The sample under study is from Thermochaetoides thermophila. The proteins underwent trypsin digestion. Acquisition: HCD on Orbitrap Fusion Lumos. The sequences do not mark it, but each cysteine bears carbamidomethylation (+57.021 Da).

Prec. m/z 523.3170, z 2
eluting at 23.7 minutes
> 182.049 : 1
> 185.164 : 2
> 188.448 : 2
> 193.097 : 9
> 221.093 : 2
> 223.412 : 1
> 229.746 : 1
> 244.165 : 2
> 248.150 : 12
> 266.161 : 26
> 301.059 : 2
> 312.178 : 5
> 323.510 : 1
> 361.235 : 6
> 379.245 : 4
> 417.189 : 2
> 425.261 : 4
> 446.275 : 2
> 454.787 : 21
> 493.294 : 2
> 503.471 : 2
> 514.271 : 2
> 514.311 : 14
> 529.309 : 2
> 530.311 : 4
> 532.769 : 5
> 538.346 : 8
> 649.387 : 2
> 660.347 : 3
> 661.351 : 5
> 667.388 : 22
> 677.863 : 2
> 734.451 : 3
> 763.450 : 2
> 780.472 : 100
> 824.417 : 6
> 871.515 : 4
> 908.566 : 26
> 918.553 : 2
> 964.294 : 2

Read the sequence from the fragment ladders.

Charge 2+ and m/z 523.3170 put the neutral mass of the precursor at 1044.619 Da.

Start at 19.018 (water plus a proton) and follow the y series from the C-terminus:
y2 312.178: +293.160 = a gap that may be H + R (this step gives no order)
y3 425.261: +113.083 = L/I
y4 538.346: +113.085 = L/I
y5 667.388: +129.042 = E
y6 780.472: +113.084 = L/I
y7 908.566: +128.094 = K
MH+ - last y ion: 137.06 = H

Start at 1.007 (a proton) and follow the b series from the N-terminus:
b2 266.161: +265.154 = a gap that may be H + K (this step gives no order)
b3 379.245: +113.084 = L/I
b? 734.451: +355.206 = an unread stretch
b? 871.515: +137.064 = H
From the end of the b ladder to the whole peptide (MH+, less water): 156.10 = R

The peptide HKLELLHR is the match, with a theoretical mass of 1044.619 Da. The masses do not tell L from I, so that choice is not read from the ladders.

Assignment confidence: near certain, 99%
Peak assignments: 312.178 = y2 | 425.261 = y3 | 538.346 = y4 | 667.388 = y5 | 780.472 = y6 | 908.566 = y7 | 454.787 = y7++ | 266.161 = b2 | 379.245 = b3 | 734.451 = b6 | 871.515 = b7 | 763.450 = y6-NH3 | 446.275 = y7-NH3++ | 248.150 = b2-H2O | 361.235 = b3-H2O | 514.311 = prec-H2O++